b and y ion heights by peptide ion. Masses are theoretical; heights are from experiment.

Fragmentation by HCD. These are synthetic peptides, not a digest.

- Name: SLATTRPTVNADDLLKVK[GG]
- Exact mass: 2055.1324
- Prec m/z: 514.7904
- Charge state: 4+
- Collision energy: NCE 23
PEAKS
201.123 , 95.0 <b_2>
261.156 , 18.0 <y_1>
272.160 , 19.0 <b_3>
301.205 , 4.0 <y_4 2+>
315.682 , 2.0 <b_6 2+>
357.747 , 6.0 <y_5 2+>
360.224 , 17.0 <y_2>
364.208 , 2.0 <b_7 2+>
373.208 , 5.0 <b_4>
415.261 , 4.0 <y_6 2+>
464.267 , 2.0 <b_9 2+>
472.774 , 7.0 <y_7 2+>
488.319 , 45.0 <y_3>
508.293 , 10.0 <y_8 2+>
521.288 , 2.0 <b_10 2+>
556.807 , 5.0 <b_11 2+>
561.984 , 6.0 <y_14 3+>
565.314 , 8.0 <y_9 2+>
566.312 , 1.0 <b_16 3+>
595.667 , 22.0 <y_15 3+>
599.335 , 1.0 <b_17 3+>
601.403 , 78.0 <y_4>
614.320 , 15.0 <b_12 2+>
619.346 , 100.0 <y_16 3+>
630.357 , 3.0 <b_6>
665.372 , 1.0 <y_11 2+>
671.833 , 13.0 <b_13 2+>
713.899 , 6.0 <y_12 2+>
714.487 , 15.0 <y_5>
727.410 , 16.0 <b_7>
829.514 , 20.0 <y_6>
842.473 , 11.0 <y_14 2+>
927.526 , 2.0 <b_9>
928.515 , 1.0 <y_16 2+>
944.541 , 15.0 <y_7>
1015.578 , 4.0 <y_8>
1129.621 , 2.0 <y_9>
END

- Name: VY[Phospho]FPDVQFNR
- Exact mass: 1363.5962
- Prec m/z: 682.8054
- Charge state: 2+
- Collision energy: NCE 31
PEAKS
175.119 , 3.0 <y_1>
289.162 , 3.0 <y_2>
343.105 , 100.0 <b_2>
436.230 , 7.0 <y_3>
438.222 , 18.0 <y_7 2+>
490.174 , 22.0 <b_3>
511.756 , 16.0 <y_8 2+>
564.289 , 13.0 <y_4>
663.357 , 25.0 <y_5>
702.253 , 2.0 <b_5>
778.384 , 12.0 <y_6>
801.322 , 1.0 <b_6>
875.437 , 100.0 <y_7>
1022.505 , 45.0 <y_8>
1265.535 , 10.0 <y_9>
END

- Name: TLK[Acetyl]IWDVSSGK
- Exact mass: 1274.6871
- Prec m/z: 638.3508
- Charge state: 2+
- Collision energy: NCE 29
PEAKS
147.113 , 2.0 <y_1>
204.134 , 4.0 <y_2>
215.139 , 19.0 <b_2>
291.166 , 8.0 <y_3>
378.198 , 18.0 <y_4>
385.245 , 59.0 <b_3>
477.267 , 17.0 <y_5>
498.329 , 8.0 <b_4>
531.285 , 39.0 <y_9 2+>
587.827 , 6.0 <y_10 2+>
592.294 , 21.0 <y_6>
778.373 , 100.0 <y_7>
799.435 , 1.0 <b_6>
891.457 , 82.0 <y_8>
1061.563 , 65.0 <y_9>
END

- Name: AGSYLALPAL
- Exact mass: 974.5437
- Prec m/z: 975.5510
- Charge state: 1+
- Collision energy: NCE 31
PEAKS
203.139 , 7.0 <y_2>
300.192 , 90.0 <y_3>
379.161 , 13.0 <b_4>
413.276 , 36.0 <y_4>
492.245 , 55.0 <b_5>
563.282 , 100.0 <b_6>
676.366 , 24.0 <b_7>
END

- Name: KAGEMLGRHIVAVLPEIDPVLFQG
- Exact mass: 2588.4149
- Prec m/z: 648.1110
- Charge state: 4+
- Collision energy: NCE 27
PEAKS
204.098 , 25.0 <y_2>
351.166 , 15.0 <y_3>
421.905 , 8.0 <b_12 3+>
422.229 , 10.0 <b_8 2+>
454.927 , 12.0 <b_13 3+>
464.250 , 3.0 <y_4>
492.622 , 7.0 <b_14 3+>
547.300 , 5.0 <b_10 2+>
567.987 , 8.0 <b_16 3+>
596.835 , 8.0 <b_11 2+>
630.328 , 3.0 <b_6>
632.353 , 38.0 <b_12 2+>
644.024 , 26.0 <b_18 3+>
660.372 , 15.0 <y_6>
676.375 , 31.0 <b_19 3+>
681.887 , 100.0 <b_13 2+>
709.398 , 7.0 <b_20 3+>
738.429 , 97.0 <b_14 2+>
775.398 , 4.0 <y_7>
851.477 , 42.0 <b_16 2+>
908.019 , 14.0 <b_17 2+>
965.533 , 55.0 <b_18 2+>
1063.593 , 15.0 <b_20 2+>
1114.578 , 8.0 <y_10>
1120.135 , 4.0 <b_21 2+>
END

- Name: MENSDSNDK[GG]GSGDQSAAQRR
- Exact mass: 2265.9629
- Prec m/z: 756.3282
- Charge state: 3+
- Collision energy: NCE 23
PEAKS
261.090 , 31.0 <b_2>
375.133 , 12.0 <b_3>
408.725 , 11.0 <y_7 2+>
462.165 , 5.0 <b_4>
566.776 , 16.0 <y_11 2+>
577.192 , 8.0 <b_5>
687.845 , 20.0 <y_12 2+>
745.359 , 6.0 <y_13 2+>
802.380 , 13.0 <y_14 2+>
845.896 , 35.0 <y_15 2+>
893.294 , 4.0 <b_8>
903.410 , 26.0 <y_16 2+>
946.926 , 42.0 <y_17 2+>
1003.947 , 100.0 <y_18 2+>
1046.933 , 5.0 <b_19 2+>
1068.469 , 23.0 <y_19 2+>
END

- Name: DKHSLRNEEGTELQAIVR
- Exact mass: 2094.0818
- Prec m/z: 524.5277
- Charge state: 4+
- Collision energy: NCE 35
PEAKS
175.119 , 26.0 <y_1>
194.139 , 3.0 <y_3 2+>
229.658 , 2.0 <y_4 2+>
244.129 , 6.0 <b_2>
274.187 , 27.0 <y_2>
293.687 , 2.0 <y_5 2+>
350.229 , 2.0 <y_6 2+>
381.188 , 3.0 <b_3>
387.271 , 36.0 <y_3>
423.206 , 1.0 <b_11 3+>
458.309 , 100.0 <y_4>
466.220 , 2.0 <b_12 3+>
468.220 , 2.0 <b_4>
490.749 , 4.0 <b_8 2+>
543.297 , 2.0 <y_14 3+>
555.270 , 10.0 <b_9 2+>
583.781 , 11.0 <b_10 2+>
586.367 , 43.0 <y_5>
634.305 , 26.0 <b_11 2+>
698.826 , 74.0 <b_12 2+>
755.368 , 12.0 <b_13 2+>
819.398 , 3.0 <b_14 2+>
END

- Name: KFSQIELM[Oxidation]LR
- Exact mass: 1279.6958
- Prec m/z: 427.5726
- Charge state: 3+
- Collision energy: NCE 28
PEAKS
175.119 , 10.0 <y_1>
218.123 , 2.0 <y_3 2+>
246.134 , 4.0 <b_4 2+>
274.665 , 12.0 <y_4 2+>
276.171 , 6.0 <b_2>
288.203 , 21.0 <y_2>
302.676 , 2.0 <b_5 2+>
363.203 , 4.0 <b_3>
367.198 , 3.0 <b_6 2+>
395.728 , 2.0 <y_6 2+>
435.238 , 45.0 <y_3>
491.261 , 73.0 <b_4>
548.323 , 100.0 <y_4>
604.345 , 40.0 <b_5>
677.365 , 65.0 <y_5>
733.388 , 15.0 <b_6>
790.449 , 4.0 <y_6>
846.472 , 2.0 <b_7>
END

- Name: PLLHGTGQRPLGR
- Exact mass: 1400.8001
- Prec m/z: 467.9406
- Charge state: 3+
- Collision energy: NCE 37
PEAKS
175.119 , 28.0 <y_1>
211.144 , 53.0 <b_2>
232.140 , 3.0 <y_2>
324.228 , 2.0 <b_3>
345.224 , 2.0 <y_3>
392.233 , 7.0 <y_7 2+>
442.277 , 34.0 <y_4>
442.757 , 6.0 <y_8 2+>
471.267 , 83.0 <y_9 2+>
539.797 , 100.0 <y_10 2+>
596.339 , 73.0 <y_11 2+>
652.881 , 36.0 <y_12 2+>
941.528 , 7.0 <y_9>
END

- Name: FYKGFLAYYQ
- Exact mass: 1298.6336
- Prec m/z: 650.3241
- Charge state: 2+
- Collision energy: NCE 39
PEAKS
147.076 , 100.0 <y_1>
310.140 , 41.0 <y_2>
311.139 , 8.0 <b_2>
439.234 , 1.0 <b_3>
496.255 , 9.0 <b_4>
643.324 , 4.0 <b_5>
756.408 , 4.0 <b_6>
827.445 , 9.0 <b_7>
990.508 , 3.0 <b_8>
END